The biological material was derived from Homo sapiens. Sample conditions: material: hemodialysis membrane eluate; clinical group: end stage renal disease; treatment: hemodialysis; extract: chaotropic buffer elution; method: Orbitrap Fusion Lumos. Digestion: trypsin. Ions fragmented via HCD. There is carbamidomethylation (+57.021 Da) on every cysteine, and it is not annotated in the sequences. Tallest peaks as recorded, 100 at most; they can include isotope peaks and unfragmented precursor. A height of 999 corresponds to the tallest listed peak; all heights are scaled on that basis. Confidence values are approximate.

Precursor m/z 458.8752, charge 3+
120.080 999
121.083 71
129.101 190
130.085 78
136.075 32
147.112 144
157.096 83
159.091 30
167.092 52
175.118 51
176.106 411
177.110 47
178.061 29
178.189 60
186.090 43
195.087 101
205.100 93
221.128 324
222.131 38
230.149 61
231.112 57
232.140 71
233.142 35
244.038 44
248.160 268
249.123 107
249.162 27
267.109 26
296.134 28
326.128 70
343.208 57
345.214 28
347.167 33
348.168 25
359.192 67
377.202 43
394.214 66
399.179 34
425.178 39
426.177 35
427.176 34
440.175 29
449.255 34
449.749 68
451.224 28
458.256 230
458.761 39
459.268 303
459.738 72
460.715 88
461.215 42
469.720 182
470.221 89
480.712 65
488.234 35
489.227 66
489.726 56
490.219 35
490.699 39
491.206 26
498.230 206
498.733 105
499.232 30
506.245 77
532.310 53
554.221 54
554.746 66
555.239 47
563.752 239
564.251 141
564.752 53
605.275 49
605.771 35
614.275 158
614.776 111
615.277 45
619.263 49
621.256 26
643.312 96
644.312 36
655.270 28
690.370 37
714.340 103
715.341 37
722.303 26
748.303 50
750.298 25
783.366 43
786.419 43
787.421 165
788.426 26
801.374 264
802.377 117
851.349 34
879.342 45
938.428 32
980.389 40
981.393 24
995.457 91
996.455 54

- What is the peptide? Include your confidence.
  FTMGHSAHEETK, high

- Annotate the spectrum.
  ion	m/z
imm F	120.080
imm F M+1	121.083
y1-H2O	129.101
y1-NH3	130.085
y1	147.112
int(GH-CO)	167.092
int(GH)	195.087
a2	221.128
a2 M+1	222.131
y2-H2O	230.149
b2-H2O	231.112
y2	248.160
b2	249.123
y2 M+1	249.162
int(HE)	267.109
int(HSA)	296.134
int(MGH)	326.128
y3-H2O	359.192
y3	377.202
int(SAHE)	425.178
int(TMGH)	427.176
y8-H2O²⁺	460.715
y8-H2O²⁺ M+1	461.215
y8²⁺	469.720
y8²⁺ M+1	470.221
y4-H2O	488.234
y9²⁺	498.230
y9²⁺ M+1	498.733
y9²⁺ M+2	499.232
y4	506.245
y10-H2O²⁺	554.746
y10-NH3²⁺	555.239
y10²⁺	563.752
y10²⁺ M+1	564.251
y10²⁺ M+2	564.752
y11-H2O²⁺	605.275
y11-H2O²⁺ M+1	605.771
y11²⁺	614.275
y11²⁺ M+1	614.776
y11²⁺ M+2	615.277
y6	714.340
y6 M+1	715.341
y7-H2O	783.366
y7	801.374
y7 M+1	802.377
y8	938.428
y9	995.457
y9 M+1	996.455

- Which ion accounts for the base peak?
  The identity of the m/z 120.080 peak is imm F: the immonium ion of phenylalanine.

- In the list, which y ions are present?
  y1, y2, y3, y4, y6, y7, y8, y9, y10 and y11.